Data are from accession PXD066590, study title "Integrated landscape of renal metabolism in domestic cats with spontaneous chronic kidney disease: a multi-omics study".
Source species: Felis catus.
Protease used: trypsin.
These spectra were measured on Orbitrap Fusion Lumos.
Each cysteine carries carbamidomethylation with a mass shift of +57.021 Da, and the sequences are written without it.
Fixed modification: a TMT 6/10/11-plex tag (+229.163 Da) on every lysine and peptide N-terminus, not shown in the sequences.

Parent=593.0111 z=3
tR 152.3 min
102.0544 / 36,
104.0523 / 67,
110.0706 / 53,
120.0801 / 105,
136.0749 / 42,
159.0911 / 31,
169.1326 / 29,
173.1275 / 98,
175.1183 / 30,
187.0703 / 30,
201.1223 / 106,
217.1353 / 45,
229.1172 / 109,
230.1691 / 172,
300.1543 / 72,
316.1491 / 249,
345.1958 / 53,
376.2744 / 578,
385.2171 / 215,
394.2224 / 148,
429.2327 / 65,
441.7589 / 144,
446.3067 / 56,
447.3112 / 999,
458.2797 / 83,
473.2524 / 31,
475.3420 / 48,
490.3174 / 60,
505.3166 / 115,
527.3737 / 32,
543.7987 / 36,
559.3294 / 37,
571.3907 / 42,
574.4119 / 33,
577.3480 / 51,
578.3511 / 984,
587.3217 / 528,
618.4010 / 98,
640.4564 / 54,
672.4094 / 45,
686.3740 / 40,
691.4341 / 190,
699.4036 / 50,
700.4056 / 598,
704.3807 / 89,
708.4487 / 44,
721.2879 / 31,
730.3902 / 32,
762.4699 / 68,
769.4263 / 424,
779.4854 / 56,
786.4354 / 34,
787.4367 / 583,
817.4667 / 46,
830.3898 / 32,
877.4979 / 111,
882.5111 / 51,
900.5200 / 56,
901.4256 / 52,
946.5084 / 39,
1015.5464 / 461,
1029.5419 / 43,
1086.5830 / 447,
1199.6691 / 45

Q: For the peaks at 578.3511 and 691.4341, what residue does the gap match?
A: Delta = 113.0830; match: leucine or isoleucine (L/I) (residue mass 113.0841).

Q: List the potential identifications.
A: DLEISIDALMAK (99%)

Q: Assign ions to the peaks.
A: 376.2744 (y1), 447.3112 (y2), 578.3511 (y3), 691.4341 (y4), 762.4699 (y5), 877.4979 (y6), 345.1958 (b1), 458.2797 (b2), 587.3217 (b3), 700.4056 (b4), 787.4367 (b5), 900.5200 (b6), 1015.5464 (b7), 1086.5830 (b8), 1199.6691 (b9), 769.4263 (b5-18), 882.5111 (b6-18), 559.3294 (a3), 672.4094 (a4), 173.1275 (int(IS-28)), 187.0703 (int(DA)), 201.1223 (int(IS)), 229.1172 (int(ID)), 300.1543 (int(IDA)), 316.1491 (int(SID)), 429.2327 (int(ISID)), 102.0544 (imm E), 104.0523 (imm M), 230.1691 (tag ion)
Apparently also in the isolation window: QDPMEAVAHILGIR, charge 3, m/z 593.66; its peaks: 175.1183 (y1), 473.2524 (b2), 571.3907 (y5), 708.4487 (y6), 779.4854 (y7), 830.3898 (b5), 901.4256 (b6)